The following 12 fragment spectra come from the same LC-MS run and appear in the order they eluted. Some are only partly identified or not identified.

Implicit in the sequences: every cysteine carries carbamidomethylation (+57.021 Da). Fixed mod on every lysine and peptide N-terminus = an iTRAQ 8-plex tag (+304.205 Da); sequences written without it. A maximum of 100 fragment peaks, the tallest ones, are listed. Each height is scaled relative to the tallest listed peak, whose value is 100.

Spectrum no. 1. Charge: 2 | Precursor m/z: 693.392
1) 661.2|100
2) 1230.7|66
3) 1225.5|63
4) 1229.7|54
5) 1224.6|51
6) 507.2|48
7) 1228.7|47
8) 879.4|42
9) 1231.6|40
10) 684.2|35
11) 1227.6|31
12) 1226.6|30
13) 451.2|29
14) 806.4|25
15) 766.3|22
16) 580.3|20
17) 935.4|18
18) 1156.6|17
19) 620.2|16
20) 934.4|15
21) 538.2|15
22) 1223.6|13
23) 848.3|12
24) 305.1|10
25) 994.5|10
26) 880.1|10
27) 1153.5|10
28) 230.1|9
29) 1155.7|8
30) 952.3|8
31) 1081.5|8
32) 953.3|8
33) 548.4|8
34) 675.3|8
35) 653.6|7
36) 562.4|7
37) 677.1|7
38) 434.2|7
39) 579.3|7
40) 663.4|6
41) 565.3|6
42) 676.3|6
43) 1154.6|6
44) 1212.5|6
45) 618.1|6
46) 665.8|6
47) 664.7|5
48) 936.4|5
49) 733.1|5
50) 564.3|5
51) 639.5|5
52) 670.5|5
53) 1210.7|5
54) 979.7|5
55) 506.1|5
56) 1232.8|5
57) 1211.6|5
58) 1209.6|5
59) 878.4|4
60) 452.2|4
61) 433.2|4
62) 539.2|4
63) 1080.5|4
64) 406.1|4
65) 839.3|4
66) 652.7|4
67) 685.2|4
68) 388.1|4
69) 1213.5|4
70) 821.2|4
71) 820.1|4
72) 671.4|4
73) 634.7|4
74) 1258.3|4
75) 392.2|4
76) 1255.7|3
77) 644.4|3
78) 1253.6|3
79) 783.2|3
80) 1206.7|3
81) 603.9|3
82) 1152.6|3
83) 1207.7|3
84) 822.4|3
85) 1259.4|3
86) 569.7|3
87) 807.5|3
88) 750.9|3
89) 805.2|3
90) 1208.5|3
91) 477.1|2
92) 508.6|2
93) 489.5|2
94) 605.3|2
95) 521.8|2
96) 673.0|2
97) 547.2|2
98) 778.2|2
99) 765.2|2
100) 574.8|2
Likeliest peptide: SDLGEEK 85%
Assigned peaks: b1 = 392.2; y1 = 451.2; y1 isotope = 452.2; b2 = 507.2; y2-H2O = 562.4; y2 = 580.3; b3 = 620.2; precursor-H2O++ = 684.2; y4 = 766.3; b5 = 806.4; b5 isotope = 807.5; y5 = 879.4; b6 = 935.4; b6 isotope = 936.4; y6 = 994.5

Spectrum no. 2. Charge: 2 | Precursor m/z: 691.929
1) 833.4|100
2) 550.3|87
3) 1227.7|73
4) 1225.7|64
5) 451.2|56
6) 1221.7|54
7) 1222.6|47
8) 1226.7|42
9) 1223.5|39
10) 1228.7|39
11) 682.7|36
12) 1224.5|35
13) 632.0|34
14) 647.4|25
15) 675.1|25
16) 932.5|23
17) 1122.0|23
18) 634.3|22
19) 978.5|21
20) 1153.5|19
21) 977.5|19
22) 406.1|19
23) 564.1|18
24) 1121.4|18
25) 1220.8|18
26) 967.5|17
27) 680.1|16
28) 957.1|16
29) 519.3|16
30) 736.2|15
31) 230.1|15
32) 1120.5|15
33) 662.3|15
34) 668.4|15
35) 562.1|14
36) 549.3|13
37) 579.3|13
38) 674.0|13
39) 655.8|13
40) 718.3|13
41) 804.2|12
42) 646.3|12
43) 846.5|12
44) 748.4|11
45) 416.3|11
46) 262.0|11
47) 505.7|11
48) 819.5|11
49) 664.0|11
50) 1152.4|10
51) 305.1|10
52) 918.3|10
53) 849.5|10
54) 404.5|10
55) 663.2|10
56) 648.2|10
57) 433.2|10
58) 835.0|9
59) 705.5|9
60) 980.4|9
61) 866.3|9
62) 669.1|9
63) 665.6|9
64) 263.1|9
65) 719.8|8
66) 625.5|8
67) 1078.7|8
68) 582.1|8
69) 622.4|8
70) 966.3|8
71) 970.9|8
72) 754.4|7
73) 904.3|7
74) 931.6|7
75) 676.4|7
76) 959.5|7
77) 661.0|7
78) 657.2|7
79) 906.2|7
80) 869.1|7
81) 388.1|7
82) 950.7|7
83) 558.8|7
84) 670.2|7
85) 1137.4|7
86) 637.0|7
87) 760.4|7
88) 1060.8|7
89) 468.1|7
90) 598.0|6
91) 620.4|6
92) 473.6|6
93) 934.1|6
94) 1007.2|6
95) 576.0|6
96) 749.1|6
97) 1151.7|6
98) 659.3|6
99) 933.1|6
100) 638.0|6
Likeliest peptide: TLQADVK 85%
Assigned peaks: b1 = 406.1; y1 = 451.2; b2 = 519.3; y2 = 550.3; b3 = 647.4; b3 isotope = 648.2; precursor-H2O++ = 682.7; y4 = 736.2; b5 = 833.4; b6 = 932.5; y6-H2O = 959.5; y6 = 977.5

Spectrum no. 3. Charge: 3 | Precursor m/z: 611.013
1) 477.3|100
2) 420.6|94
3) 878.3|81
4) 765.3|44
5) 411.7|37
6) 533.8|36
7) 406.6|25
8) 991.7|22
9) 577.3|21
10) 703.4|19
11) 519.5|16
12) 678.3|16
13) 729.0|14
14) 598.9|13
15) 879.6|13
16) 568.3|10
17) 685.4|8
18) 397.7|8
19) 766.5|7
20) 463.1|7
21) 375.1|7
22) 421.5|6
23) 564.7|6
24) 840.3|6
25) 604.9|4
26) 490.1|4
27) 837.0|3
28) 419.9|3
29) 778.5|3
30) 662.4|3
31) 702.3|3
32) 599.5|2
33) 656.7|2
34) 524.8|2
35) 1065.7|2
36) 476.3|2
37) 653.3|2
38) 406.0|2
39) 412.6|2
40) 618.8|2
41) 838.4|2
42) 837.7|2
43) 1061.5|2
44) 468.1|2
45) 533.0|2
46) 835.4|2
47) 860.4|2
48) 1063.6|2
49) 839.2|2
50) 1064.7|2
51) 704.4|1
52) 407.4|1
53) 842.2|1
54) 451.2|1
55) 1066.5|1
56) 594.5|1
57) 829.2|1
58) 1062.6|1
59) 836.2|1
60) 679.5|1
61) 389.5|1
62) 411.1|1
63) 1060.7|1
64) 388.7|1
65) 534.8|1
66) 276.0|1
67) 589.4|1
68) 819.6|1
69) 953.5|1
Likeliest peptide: unassigned

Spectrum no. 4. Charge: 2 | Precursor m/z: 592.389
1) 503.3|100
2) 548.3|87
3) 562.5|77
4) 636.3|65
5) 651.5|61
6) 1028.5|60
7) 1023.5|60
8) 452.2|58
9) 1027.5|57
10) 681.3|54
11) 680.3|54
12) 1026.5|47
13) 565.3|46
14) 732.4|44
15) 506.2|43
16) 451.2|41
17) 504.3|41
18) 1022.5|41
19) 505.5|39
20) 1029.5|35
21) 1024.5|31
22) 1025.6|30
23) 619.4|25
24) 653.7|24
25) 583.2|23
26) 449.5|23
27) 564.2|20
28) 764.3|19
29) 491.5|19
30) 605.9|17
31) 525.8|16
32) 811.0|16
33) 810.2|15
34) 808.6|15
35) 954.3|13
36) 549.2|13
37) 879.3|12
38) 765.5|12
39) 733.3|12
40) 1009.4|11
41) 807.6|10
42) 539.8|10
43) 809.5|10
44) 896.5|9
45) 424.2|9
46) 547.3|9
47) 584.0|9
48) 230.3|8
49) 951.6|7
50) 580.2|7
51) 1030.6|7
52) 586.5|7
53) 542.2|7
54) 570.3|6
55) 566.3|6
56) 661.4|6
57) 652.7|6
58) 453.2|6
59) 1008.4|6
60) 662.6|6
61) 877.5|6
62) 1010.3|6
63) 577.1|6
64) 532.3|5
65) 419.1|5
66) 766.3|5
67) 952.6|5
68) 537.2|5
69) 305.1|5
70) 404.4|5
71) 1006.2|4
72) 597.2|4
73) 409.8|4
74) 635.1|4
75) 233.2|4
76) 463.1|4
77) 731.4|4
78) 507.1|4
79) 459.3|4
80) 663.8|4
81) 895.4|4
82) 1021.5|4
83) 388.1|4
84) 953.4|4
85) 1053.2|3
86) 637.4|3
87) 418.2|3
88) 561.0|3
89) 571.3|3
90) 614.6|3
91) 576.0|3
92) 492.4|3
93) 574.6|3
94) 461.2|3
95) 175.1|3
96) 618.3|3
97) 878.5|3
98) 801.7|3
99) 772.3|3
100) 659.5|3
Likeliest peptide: unknown

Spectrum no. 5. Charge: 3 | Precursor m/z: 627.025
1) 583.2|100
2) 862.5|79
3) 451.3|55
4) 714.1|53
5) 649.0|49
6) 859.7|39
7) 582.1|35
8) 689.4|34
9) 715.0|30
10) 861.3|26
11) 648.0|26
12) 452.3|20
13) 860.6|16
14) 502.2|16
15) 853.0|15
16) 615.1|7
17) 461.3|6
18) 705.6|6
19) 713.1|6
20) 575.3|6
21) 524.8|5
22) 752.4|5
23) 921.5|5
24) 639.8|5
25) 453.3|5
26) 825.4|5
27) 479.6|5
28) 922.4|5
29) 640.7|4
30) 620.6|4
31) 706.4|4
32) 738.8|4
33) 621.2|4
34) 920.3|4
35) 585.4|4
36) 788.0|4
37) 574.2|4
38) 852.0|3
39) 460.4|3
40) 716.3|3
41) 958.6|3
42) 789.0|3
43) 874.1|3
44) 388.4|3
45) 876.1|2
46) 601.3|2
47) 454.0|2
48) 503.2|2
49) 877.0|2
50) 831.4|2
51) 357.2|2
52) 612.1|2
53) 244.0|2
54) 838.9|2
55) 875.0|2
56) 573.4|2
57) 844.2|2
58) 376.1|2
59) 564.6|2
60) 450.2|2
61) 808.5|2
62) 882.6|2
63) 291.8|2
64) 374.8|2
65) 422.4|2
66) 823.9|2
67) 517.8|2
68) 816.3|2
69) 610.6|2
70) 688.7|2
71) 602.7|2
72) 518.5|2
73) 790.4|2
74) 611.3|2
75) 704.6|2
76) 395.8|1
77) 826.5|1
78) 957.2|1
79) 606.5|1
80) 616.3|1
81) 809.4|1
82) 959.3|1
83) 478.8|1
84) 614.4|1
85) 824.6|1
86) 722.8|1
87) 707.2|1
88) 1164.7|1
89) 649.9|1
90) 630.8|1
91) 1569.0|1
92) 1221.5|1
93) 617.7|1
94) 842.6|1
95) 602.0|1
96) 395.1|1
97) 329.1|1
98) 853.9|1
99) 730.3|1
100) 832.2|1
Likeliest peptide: not identified

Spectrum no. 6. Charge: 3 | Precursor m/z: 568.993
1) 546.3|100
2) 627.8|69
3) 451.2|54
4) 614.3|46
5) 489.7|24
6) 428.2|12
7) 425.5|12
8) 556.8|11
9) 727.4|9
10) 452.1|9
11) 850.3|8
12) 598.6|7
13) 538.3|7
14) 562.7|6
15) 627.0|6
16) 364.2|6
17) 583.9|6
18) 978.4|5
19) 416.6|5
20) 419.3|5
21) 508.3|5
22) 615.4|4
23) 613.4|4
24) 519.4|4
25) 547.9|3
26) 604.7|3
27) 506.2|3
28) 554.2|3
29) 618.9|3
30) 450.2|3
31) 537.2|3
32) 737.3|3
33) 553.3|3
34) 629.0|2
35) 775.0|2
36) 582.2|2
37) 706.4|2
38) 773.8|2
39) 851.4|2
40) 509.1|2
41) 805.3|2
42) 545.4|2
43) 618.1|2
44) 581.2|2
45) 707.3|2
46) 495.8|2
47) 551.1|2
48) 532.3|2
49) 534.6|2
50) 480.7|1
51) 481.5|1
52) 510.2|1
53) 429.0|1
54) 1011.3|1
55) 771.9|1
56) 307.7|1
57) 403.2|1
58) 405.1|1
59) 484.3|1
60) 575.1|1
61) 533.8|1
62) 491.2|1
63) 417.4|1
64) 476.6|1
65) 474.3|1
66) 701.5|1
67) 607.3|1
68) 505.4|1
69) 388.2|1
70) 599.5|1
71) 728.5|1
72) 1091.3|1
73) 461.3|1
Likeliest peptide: ESDTIQLYK 70%
Assigned peaks: y3++ = 364.2; b5-H2O++ = 416.6; b5++ = 425.5; y4++ = 428.2; y1 = 451.2; y1 isotope = 452.1; b6++ = 489.7; b7-H2O++ = 537.2; b7++ = 546.3; y2 = 614.3; y2 isotope = 615.4; b8++ = 627.8; y3 = 727.4; y3 isotope = 728.5; b4 = 737.3; b5 = 850.3; b5 isotope = 851.4; b6 = 978.4

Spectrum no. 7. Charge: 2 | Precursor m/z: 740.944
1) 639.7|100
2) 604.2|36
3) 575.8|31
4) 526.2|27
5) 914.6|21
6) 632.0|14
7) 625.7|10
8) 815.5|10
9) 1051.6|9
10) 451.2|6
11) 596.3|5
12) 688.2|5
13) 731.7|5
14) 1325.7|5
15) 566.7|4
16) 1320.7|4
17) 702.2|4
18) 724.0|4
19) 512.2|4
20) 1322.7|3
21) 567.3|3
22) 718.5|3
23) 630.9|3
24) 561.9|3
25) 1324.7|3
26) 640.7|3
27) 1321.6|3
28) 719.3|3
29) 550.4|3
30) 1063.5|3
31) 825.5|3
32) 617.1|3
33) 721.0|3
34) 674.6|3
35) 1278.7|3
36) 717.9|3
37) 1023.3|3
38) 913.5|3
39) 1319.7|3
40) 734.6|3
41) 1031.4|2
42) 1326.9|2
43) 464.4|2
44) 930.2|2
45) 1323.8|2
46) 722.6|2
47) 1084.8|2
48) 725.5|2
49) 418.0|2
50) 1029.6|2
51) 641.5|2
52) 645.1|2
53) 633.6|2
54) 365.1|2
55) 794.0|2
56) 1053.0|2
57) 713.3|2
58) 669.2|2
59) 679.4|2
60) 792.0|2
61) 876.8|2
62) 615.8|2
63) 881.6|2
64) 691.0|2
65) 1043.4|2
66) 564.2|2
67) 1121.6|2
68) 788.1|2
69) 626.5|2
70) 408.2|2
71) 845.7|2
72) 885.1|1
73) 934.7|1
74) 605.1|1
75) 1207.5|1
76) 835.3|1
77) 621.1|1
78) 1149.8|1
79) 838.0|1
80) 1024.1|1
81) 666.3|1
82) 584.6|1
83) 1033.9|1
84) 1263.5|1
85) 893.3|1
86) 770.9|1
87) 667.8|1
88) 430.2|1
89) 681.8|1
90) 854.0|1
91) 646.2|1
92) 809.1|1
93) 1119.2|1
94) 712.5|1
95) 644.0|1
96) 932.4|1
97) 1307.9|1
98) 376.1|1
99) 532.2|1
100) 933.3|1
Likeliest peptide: not identified

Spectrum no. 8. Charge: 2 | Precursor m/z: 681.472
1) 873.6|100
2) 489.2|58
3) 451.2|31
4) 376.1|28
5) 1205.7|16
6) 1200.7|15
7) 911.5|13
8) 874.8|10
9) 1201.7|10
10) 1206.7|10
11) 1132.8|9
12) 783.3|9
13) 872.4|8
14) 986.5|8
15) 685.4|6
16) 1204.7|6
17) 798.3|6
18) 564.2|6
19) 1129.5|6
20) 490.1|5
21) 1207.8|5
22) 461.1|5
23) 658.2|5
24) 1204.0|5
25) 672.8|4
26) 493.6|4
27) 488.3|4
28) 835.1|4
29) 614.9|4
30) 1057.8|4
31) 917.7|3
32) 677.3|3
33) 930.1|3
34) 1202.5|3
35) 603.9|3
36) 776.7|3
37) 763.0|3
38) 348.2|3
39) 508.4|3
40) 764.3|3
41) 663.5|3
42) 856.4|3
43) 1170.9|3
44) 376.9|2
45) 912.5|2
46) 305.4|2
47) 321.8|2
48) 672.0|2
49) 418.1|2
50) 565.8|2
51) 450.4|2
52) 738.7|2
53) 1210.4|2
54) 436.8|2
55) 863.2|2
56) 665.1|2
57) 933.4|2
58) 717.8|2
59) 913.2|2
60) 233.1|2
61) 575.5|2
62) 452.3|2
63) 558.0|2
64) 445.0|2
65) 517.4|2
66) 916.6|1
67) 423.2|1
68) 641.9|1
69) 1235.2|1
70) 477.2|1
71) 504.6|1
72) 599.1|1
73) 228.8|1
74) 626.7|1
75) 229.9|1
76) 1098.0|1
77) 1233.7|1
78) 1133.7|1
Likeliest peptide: AIPVLIK 80%
Assigned peaks: a1 = 348.2; b1 = 376.1; y1 = 451.2; y1 isotope = 452.3; b2 = 489.2; b2 isotope = 490.1; y2 = 564.2; y3 = 677.3; b4 = 685.4; b5 = 798.3; y5-NH3 = 856.4; y5 = 873.6; b6 = 911.5; b6 isotope = 912.5; y6 = 986.5

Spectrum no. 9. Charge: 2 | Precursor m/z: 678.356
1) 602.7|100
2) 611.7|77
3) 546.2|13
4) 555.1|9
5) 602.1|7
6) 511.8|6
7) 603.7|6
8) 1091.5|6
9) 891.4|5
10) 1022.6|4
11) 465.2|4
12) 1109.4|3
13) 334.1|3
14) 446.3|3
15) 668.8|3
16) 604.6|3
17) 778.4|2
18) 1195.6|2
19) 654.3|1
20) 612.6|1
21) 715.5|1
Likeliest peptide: GSTLDIMSID 90%
Assigned peaks: y3 = 334.1; y4 = 465.2; b5 = 778.4; b6 = 891.4; b7 = 1022.6; b8-H2O = 1091.5; b8 = 1109.4

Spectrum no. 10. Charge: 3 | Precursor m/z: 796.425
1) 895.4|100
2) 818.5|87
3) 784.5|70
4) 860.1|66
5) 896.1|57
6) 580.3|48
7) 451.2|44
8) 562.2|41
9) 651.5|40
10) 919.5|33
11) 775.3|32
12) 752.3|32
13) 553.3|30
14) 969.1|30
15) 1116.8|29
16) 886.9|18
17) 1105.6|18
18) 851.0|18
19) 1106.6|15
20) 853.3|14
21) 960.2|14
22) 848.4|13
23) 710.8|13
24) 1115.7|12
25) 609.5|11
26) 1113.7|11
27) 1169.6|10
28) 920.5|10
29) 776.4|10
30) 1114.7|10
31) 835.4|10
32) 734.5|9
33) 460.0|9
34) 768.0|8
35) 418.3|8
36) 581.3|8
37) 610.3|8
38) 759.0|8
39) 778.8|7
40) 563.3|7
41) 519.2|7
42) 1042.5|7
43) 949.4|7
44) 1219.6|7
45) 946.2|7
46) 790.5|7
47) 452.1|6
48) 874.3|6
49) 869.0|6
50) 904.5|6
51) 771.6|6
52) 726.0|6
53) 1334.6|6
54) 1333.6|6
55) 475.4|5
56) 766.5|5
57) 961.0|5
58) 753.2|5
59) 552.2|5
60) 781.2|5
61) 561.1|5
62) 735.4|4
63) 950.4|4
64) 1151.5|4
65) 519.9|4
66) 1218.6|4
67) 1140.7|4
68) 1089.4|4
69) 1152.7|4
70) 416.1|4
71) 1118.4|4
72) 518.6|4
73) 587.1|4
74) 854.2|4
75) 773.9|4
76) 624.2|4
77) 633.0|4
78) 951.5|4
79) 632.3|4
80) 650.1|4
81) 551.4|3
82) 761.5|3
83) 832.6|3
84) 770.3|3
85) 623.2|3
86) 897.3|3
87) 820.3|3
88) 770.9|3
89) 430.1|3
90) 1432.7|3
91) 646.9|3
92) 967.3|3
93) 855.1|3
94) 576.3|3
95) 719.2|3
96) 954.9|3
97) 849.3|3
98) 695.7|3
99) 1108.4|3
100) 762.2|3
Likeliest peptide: unassigned

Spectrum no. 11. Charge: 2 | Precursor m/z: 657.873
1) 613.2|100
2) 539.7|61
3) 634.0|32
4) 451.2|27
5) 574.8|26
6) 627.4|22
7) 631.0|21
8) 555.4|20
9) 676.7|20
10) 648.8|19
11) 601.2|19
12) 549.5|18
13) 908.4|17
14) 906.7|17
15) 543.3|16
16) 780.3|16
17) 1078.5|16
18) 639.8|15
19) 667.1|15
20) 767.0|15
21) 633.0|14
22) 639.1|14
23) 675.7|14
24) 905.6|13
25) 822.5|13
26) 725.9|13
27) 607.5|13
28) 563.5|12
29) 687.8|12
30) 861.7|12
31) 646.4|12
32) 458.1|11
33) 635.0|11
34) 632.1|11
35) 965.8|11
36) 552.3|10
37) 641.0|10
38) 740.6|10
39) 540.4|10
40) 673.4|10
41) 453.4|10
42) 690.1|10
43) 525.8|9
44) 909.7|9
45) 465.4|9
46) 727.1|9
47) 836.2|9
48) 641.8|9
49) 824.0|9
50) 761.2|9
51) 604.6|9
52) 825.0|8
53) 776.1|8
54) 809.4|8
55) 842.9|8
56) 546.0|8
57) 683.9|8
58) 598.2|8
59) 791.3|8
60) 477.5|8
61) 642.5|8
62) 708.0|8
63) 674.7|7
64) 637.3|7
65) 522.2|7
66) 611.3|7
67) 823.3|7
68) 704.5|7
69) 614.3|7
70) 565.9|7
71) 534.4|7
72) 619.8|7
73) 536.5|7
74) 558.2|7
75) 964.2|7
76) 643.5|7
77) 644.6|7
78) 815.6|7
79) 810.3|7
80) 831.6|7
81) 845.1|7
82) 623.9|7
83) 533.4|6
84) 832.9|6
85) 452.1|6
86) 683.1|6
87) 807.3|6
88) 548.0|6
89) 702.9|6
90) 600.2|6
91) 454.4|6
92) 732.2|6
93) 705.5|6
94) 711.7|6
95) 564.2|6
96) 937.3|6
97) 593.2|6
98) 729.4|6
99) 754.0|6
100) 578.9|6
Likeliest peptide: unidentified

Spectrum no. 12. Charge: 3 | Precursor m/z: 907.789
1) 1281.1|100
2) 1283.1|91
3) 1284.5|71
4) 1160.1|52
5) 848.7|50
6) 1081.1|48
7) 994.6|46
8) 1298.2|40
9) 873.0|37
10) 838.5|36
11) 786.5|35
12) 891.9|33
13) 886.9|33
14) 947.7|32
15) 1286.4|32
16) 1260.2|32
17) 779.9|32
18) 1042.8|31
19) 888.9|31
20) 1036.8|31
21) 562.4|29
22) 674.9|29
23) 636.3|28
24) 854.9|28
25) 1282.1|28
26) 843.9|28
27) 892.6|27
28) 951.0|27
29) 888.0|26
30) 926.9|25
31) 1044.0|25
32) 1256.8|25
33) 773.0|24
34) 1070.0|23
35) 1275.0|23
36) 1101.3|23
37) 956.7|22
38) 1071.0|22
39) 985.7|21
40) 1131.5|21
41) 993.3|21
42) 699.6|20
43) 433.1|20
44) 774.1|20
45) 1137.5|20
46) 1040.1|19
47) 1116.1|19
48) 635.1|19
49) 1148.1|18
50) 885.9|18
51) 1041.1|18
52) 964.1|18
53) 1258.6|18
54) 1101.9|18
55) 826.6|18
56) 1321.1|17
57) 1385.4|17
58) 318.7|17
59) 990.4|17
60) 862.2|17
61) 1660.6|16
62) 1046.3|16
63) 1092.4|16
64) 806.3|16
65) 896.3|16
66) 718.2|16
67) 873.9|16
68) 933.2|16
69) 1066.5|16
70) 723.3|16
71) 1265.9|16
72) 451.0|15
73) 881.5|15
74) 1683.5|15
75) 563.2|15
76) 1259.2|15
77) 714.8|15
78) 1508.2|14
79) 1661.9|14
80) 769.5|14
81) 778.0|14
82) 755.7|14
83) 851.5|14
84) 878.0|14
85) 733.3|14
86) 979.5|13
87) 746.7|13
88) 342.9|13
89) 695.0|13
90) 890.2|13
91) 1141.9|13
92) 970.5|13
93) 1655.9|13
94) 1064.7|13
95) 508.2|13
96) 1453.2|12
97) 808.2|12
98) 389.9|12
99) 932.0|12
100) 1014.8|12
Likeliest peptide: no reliable match

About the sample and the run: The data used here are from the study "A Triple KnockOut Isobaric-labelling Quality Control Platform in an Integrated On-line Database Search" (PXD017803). Source species: Saccharomyces cerevisiae. Yeast digests labelled with TMTpro following the SL-TMT protocol; analysed on Orbitrap Fusion/Fusion Lumos by real-time search SPS-MS3 or high-resolution MS2. Proteins were subjected to digestion with trypsin. The spectra were recorded with CID fragmentation. Expect fragment mass errors of up to 0.5 m/z.